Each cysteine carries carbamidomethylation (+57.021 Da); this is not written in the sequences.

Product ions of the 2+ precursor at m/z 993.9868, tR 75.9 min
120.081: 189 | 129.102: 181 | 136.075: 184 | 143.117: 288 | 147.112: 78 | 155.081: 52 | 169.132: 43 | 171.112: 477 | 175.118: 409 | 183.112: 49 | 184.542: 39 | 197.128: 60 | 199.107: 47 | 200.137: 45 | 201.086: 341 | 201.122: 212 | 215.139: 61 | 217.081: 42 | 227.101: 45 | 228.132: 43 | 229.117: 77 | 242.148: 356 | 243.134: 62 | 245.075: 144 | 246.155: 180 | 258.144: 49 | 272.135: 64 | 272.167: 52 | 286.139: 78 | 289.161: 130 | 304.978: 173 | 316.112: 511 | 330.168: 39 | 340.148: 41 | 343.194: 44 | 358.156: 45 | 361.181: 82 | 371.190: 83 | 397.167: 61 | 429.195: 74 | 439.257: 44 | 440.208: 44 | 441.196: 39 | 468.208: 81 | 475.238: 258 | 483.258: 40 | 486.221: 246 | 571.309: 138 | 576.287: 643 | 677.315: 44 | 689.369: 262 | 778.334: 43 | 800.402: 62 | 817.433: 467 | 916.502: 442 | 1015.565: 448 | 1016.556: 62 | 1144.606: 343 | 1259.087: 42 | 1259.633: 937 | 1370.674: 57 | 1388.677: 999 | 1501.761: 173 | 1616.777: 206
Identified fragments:
ion	m/z
y1 +R	175.118
y2 +N	289.161
y3 +W	475.238
y4 +T	576.287
y5 +I	689.369
y6 +Q	817.433
y7 +V	916.502
y8 +V	1015.565
y9 +E	1144.606
y10 +N(+0.98)	1259.633
y11 +E	1388.677
y12 +I	1501.761
y13 +D	1616.777
b2 +GL	171.112
b3 +A	242.148
b4 +E	371.190
b5 +D	486.221
y2-NH3	272.135
y6-NH3	800.402
y11-H2O	1370.674
b5-H2O	468.208
a2	143.117
a4	343.194
internal IT-H2O	197.128
internal VQ-CO	200.137
internal AE	201.086
internal DI-CO	201.122
internal IT	215.139
internal ED-CO	217.081
internal VQ	228.132
internal DI	229.117
internal IE	243.134
internal ED	245.075
internal AED	316.112
internal LAED	429.195
Peptide matches:
1. GLAEDIEN(+0.98)EVVQITWNR [near certain]
Modified residues: deamidation on N8
Formula: C86H135N23O31
Cleavages seen: 15 of 16
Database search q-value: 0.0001
Species: Mus musculus
Residues the ladder does not order: G1-L2

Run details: Derived from Mus musculus. Recorded for this sample: material: male germ cells; fraction: fraction 1. The proteins underwent trypsin digestion. Instrument = Q Exactive HF; fragmentation = HCD.